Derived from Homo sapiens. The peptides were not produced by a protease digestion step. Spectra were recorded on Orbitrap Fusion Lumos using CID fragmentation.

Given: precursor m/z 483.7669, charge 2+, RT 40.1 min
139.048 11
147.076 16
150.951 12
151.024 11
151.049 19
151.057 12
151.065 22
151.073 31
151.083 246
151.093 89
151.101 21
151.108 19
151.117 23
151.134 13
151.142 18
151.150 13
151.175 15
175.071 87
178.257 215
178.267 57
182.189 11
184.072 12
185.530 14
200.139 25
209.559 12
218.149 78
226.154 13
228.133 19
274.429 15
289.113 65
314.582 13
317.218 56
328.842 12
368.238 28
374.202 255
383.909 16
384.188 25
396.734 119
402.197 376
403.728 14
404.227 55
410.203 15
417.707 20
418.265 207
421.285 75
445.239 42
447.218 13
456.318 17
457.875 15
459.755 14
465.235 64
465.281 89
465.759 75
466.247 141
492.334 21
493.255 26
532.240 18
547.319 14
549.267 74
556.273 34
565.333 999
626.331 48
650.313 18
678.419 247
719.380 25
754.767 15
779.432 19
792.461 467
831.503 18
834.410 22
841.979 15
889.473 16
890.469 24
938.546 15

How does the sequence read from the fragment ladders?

Precursor: m/z 483.7669; charge: 2+; neutral mass: 965.519 Da.

The y series goes from the C-terminus, and its starting value is water plus a proton (19.018):
y2 218.149: +199.131 = a gap that may be A + K (this step gives no order)
y3 317.218: +99.069 = V
y4 418.265: +101.047 = T
y5 565.333: +147.068 = F
y6 678.419: +113.086 = L/I
y7 792.461: +114.042 = N
Gap between the last y ion and the whole peptide (MH+): 174.07 = a gap that may be A + C, or S + S (this step gives no order)

b series (read from the N-terminus; start 1.007, a proton):
b2 175.071: +174.064 = a gap that may be A + C, or S + S (this step gives no order)
b3 289.113: +114.042 = N
b4 402.197: +113.084 = L/I
b5 549.267: +147.070 = F
b6 650.313: +101.046 = T
Gap between the last b ion and the whole peptide (MH+, less water): 298.20 = unidentified residues

Partial sequence: <174.064>NLFTV<199.131>. Each L may be isoleucine.

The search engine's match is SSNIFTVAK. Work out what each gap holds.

174.064: SS, 174.064 by calculation
199.131: AK, 199.132 by calculation
Total: 965.518 Da calculated, 965.519 Da from the precursor.

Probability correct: 99%
Fragment assignments: a2+ at 147.076, b2+ at 175.071, y2-H2O+ at 200.139, y2+ at 218.149, int. NI at 228.133, b3+ at 289.113, y3+ at 317.218, a4+ at 374.202, b4-H2O+ at 384.188, y7++ at 396.734, b4+ at 402.197, y4+ at 418.265, b5-NH3+ at 532.240, y5-H2O+ at 547.319, b5+ at 549.267, y5+ at 565.333, b6+ at 650.313, y6+ at 678.419, y7+ at 792.461